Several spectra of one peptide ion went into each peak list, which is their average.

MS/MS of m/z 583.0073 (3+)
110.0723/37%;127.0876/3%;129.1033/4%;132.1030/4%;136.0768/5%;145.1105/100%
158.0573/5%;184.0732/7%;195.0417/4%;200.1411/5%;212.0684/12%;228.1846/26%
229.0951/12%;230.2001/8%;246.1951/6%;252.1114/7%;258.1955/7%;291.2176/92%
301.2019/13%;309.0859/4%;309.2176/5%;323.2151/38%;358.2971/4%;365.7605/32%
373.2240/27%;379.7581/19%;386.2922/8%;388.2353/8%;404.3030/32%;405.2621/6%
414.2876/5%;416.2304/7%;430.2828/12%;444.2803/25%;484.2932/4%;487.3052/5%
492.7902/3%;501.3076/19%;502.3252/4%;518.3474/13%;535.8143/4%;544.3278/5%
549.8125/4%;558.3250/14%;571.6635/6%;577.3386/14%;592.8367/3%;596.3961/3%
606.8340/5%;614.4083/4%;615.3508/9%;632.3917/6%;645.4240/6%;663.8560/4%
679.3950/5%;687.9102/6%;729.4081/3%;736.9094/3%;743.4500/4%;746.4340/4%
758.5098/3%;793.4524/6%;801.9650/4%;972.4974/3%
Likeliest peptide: (itraq4)-IDK(itraq4)LENNNNLK(itraq4) - 99%
Chemical formula: C67[13C]9H131N20[15N]3O23
Explained intensity: 65%
Backbone bonds with an ion: 10 of 10
Order not fixed by the main ion series: none
Peak assignments:
intact tag	145.1105
y1+	291.2176
b3++	323.2151
y2+	404.3030
b2+	373.2240
b5++	444.2803
b6++	501.3076
b4++	379.7581
parent-NH3+++	577.3386
b7++	558.3250
y3+	518.3474
internal NN	229.0951
b8++	615.3508
internal DK(itraq4)	388.2353
a1+	230.2001
y2-H2O+	386.2922
b1+	258.1955
y4+	632.3917
b3+	645.4240
y9++	687.9102
y9-NH3++	679.3950
b8-NH3++	606.8340
b9-NH3++	663.8560
y5+	746.4340
b7-NH3++	549.8125
y7-NH3+	972.4974
b4+	758.5098
y5-NH3+	729.4081
b6-NH3++	492.7902
y10-NH3++	736.9094

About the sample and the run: Source organism: Plasmodium falciparum. The fragments were produced by HCD.